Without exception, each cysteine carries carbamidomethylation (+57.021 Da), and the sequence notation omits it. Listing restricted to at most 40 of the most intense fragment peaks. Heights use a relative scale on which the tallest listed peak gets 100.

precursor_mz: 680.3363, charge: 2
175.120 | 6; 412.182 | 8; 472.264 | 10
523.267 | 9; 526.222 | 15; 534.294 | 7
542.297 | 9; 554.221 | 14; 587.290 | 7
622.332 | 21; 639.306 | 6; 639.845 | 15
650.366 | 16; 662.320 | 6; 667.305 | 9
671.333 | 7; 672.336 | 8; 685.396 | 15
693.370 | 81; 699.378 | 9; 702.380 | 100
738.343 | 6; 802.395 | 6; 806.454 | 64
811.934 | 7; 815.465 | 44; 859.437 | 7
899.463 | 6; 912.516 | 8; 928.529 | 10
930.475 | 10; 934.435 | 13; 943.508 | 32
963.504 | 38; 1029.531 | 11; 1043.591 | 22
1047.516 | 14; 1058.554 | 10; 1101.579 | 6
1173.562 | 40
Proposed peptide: SVDDHLAVNSFR
Match confidence: 0.99
Chemical formula: C58H90N18O20 | Calculated monoisotopic mass: 1358.6579 Da | Protein: Cytoadherence-linked asexual protein (BN1205_013470, B6KQU6) | Protein positions: 1169-1180
Fragment assignments: 175.120 is y1; 523.267 is y4; 622.332 is y5; 693.370 is y6; 806.454 is y7; 943.508 is y8; 472.264 is y8 2+; 1058.554 is y9; 1173.562 is y10; 587.290 is y10 2+; 554.221 is b5; 667.305 is b6; 738.343 is b7; 934.435 is b9-NH3; 671.333 is precursor-H2O 2+
Looks chimeric with: SAGVNIIPASTGAAK, charge 2, m/z 678.88; its peaks: 534.294 is y6; 542.297 is b6; 702.380 is y8; 815.465 is y9

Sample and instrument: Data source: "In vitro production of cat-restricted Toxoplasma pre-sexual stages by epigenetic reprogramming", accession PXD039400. The study's record names Homo sapiens and Toxoplasma gondii RH. Experimental condition: strain: RH AP2XII-1 mAID / AP2XI-2 mAID; material: infected human foreskin fibroblast cells; genotype: AP2XII-1 and AP2XI-2 conditional double knockdown (auxin-inducible degron); treatment: indole-3-acetic acid (AP2 depletion); time: 48 h; medium: DMEM with 10% fetal bovine serum. The enzyme used for digestion was trypsin. Mass spectrometer used: Q Exactive HF.